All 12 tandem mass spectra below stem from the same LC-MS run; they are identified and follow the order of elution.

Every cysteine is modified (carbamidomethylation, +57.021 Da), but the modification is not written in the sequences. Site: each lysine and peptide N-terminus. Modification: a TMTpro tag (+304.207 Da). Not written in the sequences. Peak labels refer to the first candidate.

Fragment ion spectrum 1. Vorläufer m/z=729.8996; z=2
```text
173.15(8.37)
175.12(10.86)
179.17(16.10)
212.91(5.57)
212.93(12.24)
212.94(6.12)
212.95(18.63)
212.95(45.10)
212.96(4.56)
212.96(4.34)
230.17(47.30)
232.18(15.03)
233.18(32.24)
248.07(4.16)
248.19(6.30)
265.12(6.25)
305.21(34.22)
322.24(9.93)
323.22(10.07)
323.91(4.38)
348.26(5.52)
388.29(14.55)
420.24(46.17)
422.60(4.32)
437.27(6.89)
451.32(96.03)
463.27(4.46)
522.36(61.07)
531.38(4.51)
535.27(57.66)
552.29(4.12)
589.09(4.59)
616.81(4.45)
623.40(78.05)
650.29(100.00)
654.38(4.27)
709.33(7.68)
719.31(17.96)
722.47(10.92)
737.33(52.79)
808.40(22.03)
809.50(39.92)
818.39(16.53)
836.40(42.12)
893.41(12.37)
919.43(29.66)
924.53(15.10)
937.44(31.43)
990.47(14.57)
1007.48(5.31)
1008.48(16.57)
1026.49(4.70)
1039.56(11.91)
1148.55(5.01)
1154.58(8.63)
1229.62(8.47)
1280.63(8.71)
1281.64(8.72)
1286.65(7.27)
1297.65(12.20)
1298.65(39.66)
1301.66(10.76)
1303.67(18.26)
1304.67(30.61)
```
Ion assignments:
ion	m/z
y1 +K	451.32
y2 +A	522.36
y3 +T	623.40
y4 +V	722.47
y5 +S	809.50
y6 +D	924.53
y7 +D	1039.56
b1 +D	420.24
b2 +D	535.27
b3 +D	650.29
b4 +S	737.33
b5 +V	836.40
b6 +T	937.44
b7 +A	1008.48
b4-H2O	719.31
b5-H2O	818.39
b6-H2O	919.43
b7-H2O	990.47
a4	709.33
a5	808.40
whole tag	305.21
Best hit: DDDSVTAK, probability 99%
Molecular formula: C49[13C]14H105N11[15N]4O23
Precursor mass error: -0.8 ppm
Share of listed intensity explained: 61%
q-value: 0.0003

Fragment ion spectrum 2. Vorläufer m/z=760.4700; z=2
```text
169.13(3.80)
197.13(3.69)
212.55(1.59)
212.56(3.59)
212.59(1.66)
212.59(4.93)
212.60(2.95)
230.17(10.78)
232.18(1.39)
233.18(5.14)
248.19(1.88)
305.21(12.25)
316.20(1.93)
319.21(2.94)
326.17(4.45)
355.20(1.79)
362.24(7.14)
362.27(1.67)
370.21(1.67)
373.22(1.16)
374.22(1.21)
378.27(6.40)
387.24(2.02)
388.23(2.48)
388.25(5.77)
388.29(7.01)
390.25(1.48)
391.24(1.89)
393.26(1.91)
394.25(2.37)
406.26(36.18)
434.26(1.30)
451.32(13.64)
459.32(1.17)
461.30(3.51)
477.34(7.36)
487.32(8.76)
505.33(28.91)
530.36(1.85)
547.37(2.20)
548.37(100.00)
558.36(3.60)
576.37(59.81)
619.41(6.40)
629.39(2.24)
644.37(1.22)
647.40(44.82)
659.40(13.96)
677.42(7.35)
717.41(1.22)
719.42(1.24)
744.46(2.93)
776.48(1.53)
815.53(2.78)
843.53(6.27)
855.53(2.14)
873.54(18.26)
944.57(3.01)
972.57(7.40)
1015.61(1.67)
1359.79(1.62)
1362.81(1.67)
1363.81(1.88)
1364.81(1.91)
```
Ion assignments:
ion	m/z
y1 +K	451.32
y2 +P	548.37
y3 +E	677.42
y4 +V	776.48
y5 +P	873.54
y6 +A	944.57
y7 +A	1015.61
b1 +T	406.26
b2 +V	505.33
b3 +A	576.37
b4 +A	647.40
b5 +P	744.46
b6 +V	843.53
b7 +E	972.57
y2-H2O	530.36
y3-H2O	659.40
y5-H2O	855.53
b2-H2O	487.32
b3-H2O	558.36
b4-H2O	629.39
a1	378.27
a2	477.34
a4	619.41
a6	815.53
int PV-CO	169.13
int PV	197.13
int PVE	326.17
whole tag	305.21
Best hit: TVAAPVEPK, probability 99%
Molecular formula: C57[13C]14H120N12[15N]4O19
Precursor mass error: -0.8 ppm
Share of listed intensity explained: 81%
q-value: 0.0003

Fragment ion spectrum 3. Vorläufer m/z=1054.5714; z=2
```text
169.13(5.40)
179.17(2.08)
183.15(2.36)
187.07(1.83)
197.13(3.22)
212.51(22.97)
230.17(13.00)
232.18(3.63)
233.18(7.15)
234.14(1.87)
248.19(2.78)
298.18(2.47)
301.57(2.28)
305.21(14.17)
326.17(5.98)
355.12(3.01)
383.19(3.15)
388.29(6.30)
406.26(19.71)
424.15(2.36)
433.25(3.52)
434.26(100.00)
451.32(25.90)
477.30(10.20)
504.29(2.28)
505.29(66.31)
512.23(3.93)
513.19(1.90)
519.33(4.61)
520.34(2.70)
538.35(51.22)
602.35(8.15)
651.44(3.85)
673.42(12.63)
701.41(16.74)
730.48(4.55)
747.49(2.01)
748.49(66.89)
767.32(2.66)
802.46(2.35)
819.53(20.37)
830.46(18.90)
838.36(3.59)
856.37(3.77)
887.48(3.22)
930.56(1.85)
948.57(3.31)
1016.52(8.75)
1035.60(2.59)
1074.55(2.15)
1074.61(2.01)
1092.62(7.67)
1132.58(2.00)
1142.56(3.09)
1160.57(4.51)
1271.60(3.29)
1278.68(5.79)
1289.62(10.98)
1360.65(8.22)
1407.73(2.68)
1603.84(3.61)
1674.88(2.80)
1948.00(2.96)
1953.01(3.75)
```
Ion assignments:
ion	m/z
y1 +K	451.32
y2 +S	538.35
y3 +I	651.44
y4 +P	748.49
y5 +A	819.53
y6 +E	948.57
y7 +S	1035.60
y8 +G	1092.62
y10 +GE	1278.68
y11 +E	1407.73
y13 +PV	1603.84
y14 +A	1674.88
b1 +E	434.26
b2 +A	505.29
b3 +P	602.35
b4 +V	701.41
b5 +E	830.46
b6 +G	887.48
b7 +E	1016.52
b9 +GS	1160.57
b10 +E	1289.62
b11 +A	1360.65
y2-H2O	520.34
y4-H2O	730.48
y6-H2O	930.56
y8-H2O	1074.61
b9-H2O	1142.56
b10-H2O	1271.60
a1	406.26
a2	477.30
a4	673.42
a5	802.46
a9	1132.58
int PV-CO	169.13
int EG	187.07
int PV	197.13
int PIS	298.18
int PVE	326.17
int PVEG	383.19
int PVEGE	512.23
whole tag	305.21
Best hit: EAPVEGEGSEAPISK, probability 99%
Molecular formula: C79[13C]14H152N18[15N]4O32
Precursor mass error: -0.6 ppm
Share of listed intensity explained: 84%
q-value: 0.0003

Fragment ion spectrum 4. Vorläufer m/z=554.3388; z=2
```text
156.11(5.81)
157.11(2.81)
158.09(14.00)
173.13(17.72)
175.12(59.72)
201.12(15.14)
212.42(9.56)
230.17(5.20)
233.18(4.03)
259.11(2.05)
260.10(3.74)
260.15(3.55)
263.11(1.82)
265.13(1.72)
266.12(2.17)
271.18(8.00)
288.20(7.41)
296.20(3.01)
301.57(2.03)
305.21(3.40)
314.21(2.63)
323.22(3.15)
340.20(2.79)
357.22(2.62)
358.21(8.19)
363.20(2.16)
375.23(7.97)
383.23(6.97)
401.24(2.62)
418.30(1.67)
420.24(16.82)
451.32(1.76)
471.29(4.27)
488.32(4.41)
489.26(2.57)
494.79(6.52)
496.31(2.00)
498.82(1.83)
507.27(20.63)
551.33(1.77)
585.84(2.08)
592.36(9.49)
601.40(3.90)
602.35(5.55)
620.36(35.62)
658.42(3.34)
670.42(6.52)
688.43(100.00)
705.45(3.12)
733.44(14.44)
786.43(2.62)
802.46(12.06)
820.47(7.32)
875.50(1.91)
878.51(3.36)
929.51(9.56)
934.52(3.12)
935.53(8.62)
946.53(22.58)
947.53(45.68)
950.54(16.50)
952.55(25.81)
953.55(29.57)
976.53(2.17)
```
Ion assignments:
ion	m/z
y1 +R	175.12
y2 +I	288.20
y3 +S	375.23
y4 +I	488.32
y5 +L	601.40
y6 +S	688.43
b1 +D	420.24
b2 +S	507.27
b3 +L	620.36
b4 +I	733.44
b5 +S	820.47
y1-H2O	157.11
y1-NH3	158.09
y2-NH3	271.18
y3-H2O	357.22
y3-NH3	358.21
y4-NH3	471.29
y6-H2O	670.42
b2-H2O	489.26
b3-H2O	602.35
b5-H2O	802.46
a3	592.36
a4	705.45
int SL-CO	173.13
int SL	201.12
int SLI-H2O	296.20
int SLI	314.21
int SLIS	401.24
whole tag	305.21
Best hit: DSLISIR, probability 99%
Molecular formula: C42[13C]7H87N11[15N]2O15
Precursor mass error: +0.9 ppm
Share of listed intensity explained: 62%
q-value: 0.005

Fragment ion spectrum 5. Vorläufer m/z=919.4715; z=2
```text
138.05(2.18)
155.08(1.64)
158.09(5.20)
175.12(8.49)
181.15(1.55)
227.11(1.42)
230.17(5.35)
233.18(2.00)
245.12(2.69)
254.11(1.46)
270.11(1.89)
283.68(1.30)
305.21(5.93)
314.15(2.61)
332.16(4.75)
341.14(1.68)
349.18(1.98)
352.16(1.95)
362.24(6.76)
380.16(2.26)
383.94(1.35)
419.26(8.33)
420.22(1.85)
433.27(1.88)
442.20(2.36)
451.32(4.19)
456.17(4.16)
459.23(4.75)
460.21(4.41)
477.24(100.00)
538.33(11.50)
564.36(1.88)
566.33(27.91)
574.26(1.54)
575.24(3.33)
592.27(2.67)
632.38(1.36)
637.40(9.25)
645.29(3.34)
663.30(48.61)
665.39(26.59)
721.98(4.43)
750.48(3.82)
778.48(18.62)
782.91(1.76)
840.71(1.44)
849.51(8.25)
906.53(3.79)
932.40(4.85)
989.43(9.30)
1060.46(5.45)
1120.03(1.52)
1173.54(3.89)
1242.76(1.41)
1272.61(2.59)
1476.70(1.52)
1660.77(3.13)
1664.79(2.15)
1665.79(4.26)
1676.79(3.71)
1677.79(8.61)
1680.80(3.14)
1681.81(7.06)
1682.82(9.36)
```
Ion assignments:
ion	m/z
y1 +R	175.12
y3 +SS	349.18
y4 +A	420.22
y5 +G	477.24
y6 +D	592.27
y7 +A	663.30
y10 +PGD	932.40
y11 +G	989.43
y12 +A	1060.46
y13 +L	1173.54
y14 +V	1272.61
y16 +GF	1476.70
b1 +G	362.24
b2 +G	419.26
b3 +F	566.33
b4 +V	665.39
b5 +L	778.48
b6 +A	849.51
b7 +G	906.53
y1-NH3	158.09
y2-NH3	245.12
y3-NH3	332.16
y5-H2O	459.23
y5-NH3	460.21
y6-H2O	574.26
y6-NH3	575.24
y7-H2O	645.29
a3	538.33
a4	637.40
a5	750.48
int GP	155.08
int PGD	270.11
int PGDA	341.14
int PGDAD	456.17
whole tag	305.21
Best hit: GGFVLAGPGDADGASSR, probability 99%
Molecular formula: C72[13C]7H125N21[15N]2O27
Precursor mass error: -0.3 ppm
Share of listed intensity explained: 81%
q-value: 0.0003

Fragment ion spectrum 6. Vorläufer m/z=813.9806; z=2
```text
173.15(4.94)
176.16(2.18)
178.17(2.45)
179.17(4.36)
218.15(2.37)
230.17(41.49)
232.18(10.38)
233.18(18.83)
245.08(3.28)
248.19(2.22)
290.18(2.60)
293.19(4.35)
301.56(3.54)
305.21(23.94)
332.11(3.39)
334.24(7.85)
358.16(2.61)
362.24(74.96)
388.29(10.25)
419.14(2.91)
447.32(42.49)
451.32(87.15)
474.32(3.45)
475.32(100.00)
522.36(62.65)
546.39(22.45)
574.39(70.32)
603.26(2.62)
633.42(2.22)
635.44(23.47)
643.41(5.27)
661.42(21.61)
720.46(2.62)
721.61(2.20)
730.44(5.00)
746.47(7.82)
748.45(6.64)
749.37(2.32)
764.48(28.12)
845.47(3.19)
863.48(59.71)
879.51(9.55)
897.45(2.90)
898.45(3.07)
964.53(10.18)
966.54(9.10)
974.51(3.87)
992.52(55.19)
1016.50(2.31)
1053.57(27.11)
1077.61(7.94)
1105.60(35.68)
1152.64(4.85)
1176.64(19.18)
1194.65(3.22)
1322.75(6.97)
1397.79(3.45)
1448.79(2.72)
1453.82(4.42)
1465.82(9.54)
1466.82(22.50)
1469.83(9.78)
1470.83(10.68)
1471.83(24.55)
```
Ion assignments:
ion	m/z
y1 +K	451.32
y2 +A	522.36
y3 +L	635.44
y4 +E	764.48
y5 +D	879.51
y6 +S	966.54
y7 +S	1053.57
y8 +V	1152.64
b1 +G	362.24
b2 +L	475.32
b3 +V	574.39
b4 +S	661.42
b5 +S	748.45
b6 +D	863.48
b7 +E	992.52
b8 +L	1105.60
b9 +A	1176.64
y4-H2O	746.47
b4-H2O	643.41
b5-H2O	730.44
b6-H2O	845.47
b7-H2O	974.51
a1	334.24
a2	447.32
a3	546.39
a4	633.42
a5	720.46
a7	964.53
a8	1077.61
int DE	245.08
int SDE	332.11
int DEL	358.16
int SSDE	419.14
whole tag	305.21
Best hit: GLVSSDELAK, probability 99%
Molecular formula: C59[13C]14H125N13[15N]4O23
Precursor mass error: -1.2 ppm
Share of listed intensity explained: 79%
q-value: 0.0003

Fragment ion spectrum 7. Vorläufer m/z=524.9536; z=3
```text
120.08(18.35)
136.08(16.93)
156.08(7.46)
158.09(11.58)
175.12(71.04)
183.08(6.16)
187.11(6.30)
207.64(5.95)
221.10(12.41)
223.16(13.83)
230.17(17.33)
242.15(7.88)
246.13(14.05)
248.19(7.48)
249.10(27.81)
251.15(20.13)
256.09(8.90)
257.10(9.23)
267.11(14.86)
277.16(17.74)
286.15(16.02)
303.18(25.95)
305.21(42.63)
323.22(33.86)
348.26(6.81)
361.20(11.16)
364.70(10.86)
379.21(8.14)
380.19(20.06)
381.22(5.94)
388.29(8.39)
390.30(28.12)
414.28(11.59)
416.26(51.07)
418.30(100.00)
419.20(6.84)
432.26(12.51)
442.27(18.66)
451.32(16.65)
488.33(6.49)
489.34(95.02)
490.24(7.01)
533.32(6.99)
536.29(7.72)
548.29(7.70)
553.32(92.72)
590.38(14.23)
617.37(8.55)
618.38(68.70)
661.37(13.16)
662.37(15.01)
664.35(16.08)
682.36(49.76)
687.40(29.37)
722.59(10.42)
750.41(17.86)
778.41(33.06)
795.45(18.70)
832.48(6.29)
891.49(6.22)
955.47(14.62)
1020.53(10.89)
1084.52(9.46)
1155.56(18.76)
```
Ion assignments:
ion	m/z
y1 +R	175.12
y2 +Q	303.18
y3 +L	416.26
y4 +H	553.32
y4²⁺	277.16
y5 +E	682.36
y6 +L	795.45
y7 +C	955.47
y8 +E	1084.52
y9 +A	1155.56
b1 +L	418.30
b2 +A	489.34
b3 +E	618.38
b4 +C	778.41
b5 +L	891.49
b6 +E	1020.53
y1-NH3	158.09
y2-NH3	286.15
y4-NH3	536.29
y5-H2O	664.35
a1	390.30
a3	590.38
a4	750.41
int HL-CO	223.16
int LQ	242.15
int EH-H2O	249.10
int HL	251.15
int EH	267.11
int HLQ	379.21
int LEH	380.19
whole tag	305.21
Best hit: LAECLEHLQR, probability 99%
Molecular formula: C61[13C]7H114N18[15N]2O20S
Precursor mass error: -1.6 ppm
Share of listed intensity explained: 71%
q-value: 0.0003

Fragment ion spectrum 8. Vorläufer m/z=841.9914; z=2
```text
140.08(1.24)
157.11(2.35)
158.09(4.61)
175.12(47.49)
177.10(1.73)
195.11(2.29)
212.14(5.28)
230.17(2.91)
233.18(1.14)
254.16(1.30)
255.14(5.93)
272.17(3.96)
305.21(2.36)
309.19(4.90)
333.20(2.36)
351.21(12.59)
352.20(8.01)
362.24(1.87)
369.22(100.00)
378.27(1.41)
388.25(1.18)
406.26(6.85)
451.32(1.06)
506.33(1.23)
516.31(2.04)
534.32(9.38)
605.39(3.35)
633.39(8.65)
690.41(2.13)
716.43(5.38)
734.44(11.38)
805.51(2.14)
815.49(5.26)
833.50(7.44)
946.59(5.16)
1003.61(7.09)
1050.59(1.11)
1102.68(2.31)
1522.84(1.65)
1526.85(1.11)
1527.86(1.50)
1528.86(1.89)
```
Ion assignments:
ion	m/z
y1 +R	175.12
y2 +P	272.17
y3 +P	369.22
y10	1050.59
b1 +T	406.26
b2 +Q	534.32
b3 +V	633.39
b4 +T	734.44
b5 +V	833.50
b6 +L	946.59
b7 +G	1003.61
b8 +V	1102.68
y1-H2O	157.11
y1-NH3	158.09
y2-H2O	254.16
y2-NH3	255.14
y3-H2O	351.21
y3-NH3	352.20
b2-H2O	516.31
b4-H2O	716.43
b5-H2O	815.49
a1	378.27
a2	506.33
a3	605.39
a5	805.51
int PP	195.11
whole tag	305.21
Best hit: TQVTVLGVPDPPR, probability 99%
Molecular formula: C69[13C]7H128N18[15N]2O22
Precursor mass error: -0.3 ppm
Share of listed intensity explained: 89%
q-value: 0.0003

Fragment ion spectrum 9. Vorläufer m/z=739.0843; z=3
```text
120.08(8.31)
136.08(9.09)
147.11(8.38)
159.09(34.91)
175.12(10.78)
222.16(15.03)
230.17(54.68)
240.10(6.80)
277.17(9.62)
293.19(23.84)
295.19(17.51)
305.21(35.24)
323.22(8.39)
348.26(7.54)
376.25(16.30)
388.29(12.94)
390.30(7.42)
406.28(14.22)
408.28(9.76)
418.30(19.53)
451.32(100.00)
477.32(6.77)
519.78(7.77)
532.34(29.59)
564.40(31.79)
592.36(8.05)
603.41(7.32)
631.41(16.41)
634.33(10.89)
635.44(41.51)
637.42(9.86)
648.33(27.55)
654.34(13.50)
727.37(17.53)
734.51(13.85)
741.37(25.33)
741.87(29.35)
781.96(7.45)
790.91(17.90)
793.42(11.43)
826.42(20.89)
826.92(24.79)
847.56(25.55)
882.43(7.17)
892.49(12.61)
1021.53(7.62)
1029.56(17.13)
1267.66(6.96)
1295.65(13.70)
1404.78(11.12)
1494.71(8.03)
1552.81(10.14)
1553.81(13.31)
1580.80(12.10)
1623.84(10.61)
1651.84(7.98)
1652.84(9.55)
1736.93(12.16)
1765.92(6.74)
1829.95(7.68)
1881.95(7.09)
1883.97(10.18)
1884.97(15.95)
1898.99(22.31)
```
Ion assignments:
ion	m/z
y1 +K	451.32
y2 +I	564.40
y3 +A	635.44
y4 +V	734.51
b1 +A	376.25
b3 +YD	654.34
b6²⁺ +RVE	519.78
b8 +QE	1295.65
b8²⁺	648.33
b9²⁺ +W	741.37
b10 +V	1580.80
b10²⁺	790.91
b11 +A	1651.84
b11²⁺	826.42
b4-NH3	793.42
b5-NH3	892.49
b6-NH3	1021.53
a1	348.26
a8	1267.66
a10	1552.81
a11	1623.84
imm(Y)	136.08
imm(W)	159.09
whole tag	305.21
b9²⁺ isotope	741.87
b11²⁺ isotope	826.92
a10 isotope	1553.81
b11 isotope	1652.84
Best hit: AYDRVEQEWVAIK, probability 99%
Molecular formula: C89[13C]14H161N21[15N]4O28
Precursor mass error: +0.8 ppm
Share of listed intensity explained: 54%
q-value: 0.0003

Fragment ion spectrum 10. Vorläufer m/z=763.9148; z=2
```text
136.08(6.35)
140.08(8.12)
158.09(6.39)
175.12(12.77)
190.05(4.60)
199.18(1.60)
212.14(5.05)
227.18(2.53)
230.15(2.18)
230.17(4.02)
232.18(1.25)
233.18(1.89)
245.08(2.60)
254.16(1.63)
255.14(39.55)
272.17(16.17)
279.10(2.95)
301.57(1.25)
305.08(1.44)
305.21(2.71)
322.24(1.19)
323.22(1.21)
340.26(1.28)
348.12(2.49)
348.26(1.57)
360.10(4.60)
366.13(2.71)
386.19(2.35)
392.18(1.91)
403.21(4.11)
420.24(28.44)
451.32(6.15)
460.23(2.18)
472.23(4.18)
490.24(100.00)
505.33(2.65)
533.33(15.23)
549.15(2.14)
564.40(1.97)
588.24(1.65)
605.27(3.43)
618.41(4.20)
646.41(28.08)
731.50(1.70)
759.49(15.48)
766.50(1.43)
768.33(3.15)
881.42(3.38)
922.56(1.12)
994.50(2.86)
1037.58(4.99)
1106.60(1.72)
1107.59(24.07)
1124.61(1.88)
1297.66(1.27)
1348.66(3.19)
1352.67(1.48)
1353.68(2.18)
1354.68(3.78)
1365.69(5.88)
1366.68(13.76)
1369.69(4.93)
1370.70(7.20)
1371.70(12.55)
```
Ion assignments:
ion	m/z
y1 +R	175.12
y2 +P	272.17
y3 +M	403.21
y4 +S	490.24
y5 +D	605.27
y6 +Y	768.33
y7 +I	881.42
y8 +L	994.50
y9 +L	1107.59
b1 +D	420.24
b2 +L	533.33
b3 +L	646.41
b4 +I	759.49
b5 +Y	922.56
b6 +D	1037.58
b7 +S	1124.61
y1-NH3	158.09
y2-H2O	254.16
y2-NH3	255.14
y3-NH3	386.19
y4-H2O	472.23
y5-NH3	588.24
b7-H2O	1106.60
a2	505.33
a3	618.41
a4	731.50
int LL-CO	199.18
int LL	227.18
int YD	279.10
int LLI	340.26
int YDS-H2O	348.12
int YDS	366.13
int IYD	392.18
imm(Y)	136.08
whole tag	305.21
Best hit: DLLIYDSMPR, probability 99%
Molecular formula: C62[13C]7H112N14[15N]2O20S
Precursor mass error: +1.0 ppm
Share of listed intensity explained: 76%
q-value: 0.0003

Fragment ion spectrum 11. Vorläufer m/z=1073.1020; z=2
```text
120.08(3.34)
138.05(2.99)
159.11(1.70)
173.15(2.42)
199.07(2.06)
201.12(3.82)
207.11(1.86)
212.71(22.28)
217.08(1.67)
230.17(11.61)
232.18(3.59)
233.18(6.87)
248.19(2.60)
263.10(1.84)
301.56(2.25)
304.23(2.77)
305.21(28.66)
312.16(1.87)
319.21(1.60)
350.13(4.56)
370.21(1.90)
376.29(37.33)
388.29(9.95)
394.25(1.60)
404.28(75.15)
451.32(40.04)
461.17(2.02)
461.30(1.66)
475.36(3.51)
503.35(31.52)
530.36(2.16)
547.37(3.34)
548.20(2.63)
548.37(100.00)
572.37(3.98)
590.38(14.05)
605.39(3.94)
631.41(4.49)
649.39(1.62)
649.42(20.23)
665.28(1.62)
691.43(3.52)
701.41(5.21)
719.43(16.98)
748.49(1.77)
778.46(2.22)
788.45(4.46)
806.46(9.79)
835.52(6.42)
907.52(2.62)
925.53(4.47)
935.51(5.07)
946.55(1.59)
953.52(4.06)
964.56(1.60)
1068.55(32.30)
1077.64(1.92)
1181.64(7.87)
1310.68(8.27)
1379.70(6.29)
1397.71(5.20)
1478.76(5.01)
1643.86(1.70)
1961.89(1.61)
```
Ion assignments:
ion	m/z
y1 +K	451.32
y2 +P	548.37
y3 +T	649.42
y4 +V	748.49
y5 +S	835.52
y6 +E	964.56
y7 +L	1077.64
b1 +V	404.28
b2 +V	503.35
b3 +S	590.38
b4 +E	719.43
b5 +S	806.46
b6 +F	953.52
b7 +D	1068.55
b8 +L	1181.64
b9 +E	1310.68
b10 +S	1397.71
y2-H2O	530.36
y3-H2O	631.41
y6-H2O	946.55
b3-H2O	572.37
b4-H2O	701.41
b5-H2O	788.45
b6-H2O	935.51
b10-H2O	1379.70
b11-H2O	1478.76
a1	376.29
a2	475.36
a4	691.43
a5	778.46
a6	925.53
int SE-H2O	199.07
int VT	201.12
int SE	217.08
int FD	263.10
int SFD	350.13
imm(F)	120.08
whole tag	305.21
Best hit: VVSESFDLESVTPK, probability 99%
Molecular formula: C84[13C]14H159N17[15N]4O31
Precursor mass error: +1.5 ppm
Share of listed intensity explained: 84%
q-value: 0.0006

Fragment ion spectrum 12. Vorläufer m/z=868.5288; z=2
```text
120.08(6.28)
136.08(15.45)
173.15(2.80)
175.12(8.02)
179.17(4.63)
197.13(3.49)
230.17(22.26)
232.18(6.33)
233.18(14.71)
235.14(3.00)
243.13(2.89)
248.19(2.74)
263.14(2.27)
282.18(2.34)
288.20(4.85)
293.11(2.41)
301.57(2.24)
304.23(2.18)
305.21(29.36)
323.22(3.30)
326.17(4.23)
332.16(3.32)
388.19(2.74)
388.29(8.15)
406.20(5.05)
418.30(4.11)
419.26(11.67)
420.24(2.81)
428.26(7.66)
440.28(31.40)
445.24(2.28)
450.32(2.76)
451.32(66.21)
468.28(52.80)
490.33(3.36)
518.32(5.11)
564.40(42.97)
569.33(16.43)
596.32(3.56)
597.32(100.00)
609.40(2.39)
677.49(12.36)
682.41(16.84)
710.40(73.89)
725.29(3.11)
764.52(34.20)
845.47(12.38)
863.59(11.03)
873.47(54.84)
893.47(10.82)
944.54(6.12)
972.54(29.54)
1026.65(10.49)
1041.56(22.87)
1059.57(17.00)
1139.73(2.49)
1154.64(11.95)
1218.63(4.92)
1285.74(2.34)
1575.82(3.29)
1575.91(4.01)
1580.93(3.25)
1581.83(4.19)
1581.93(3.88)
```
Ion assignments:
ion	m/z
y1 +K	451.32
y2 +L	564.40
y3 +I	677.49
y4 +S	764.52
y5 +V	863.59
y6 +Y	1026.65
y7 +I	1139.73
b1 +Y	468.28
b2 +E	597.32
b3 +I	710.40
b4 +Y	873.47
b5 +V	972.54
b6 +S	1059.57
b8 +IL	1285.74
b6-H2O	1041.56
b7-H2O	1154.64
a1	440.28
a2	569.33
a3	682.41
a4	845.47
a5	944.54
int YV-CO	235.14
int EI	243.13
int YV	263.14
int EIY-H2O	388.19
int EIY	406.20
imm(Y)	136.08
whole tag	305.21
Best hit: YEIYVSILK, probability 99%
Molecular formula: C71[13C]14H136N12[15N]4O21
Precursor mass error: +0.8 ppm
Share of listed intensity explained: 79%
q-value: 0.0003

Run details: Taxon: Rattus norvegicus. Proteolysis: trypsin. Instrument used: Orbitrap Fusion. Fragmentation used: HCD.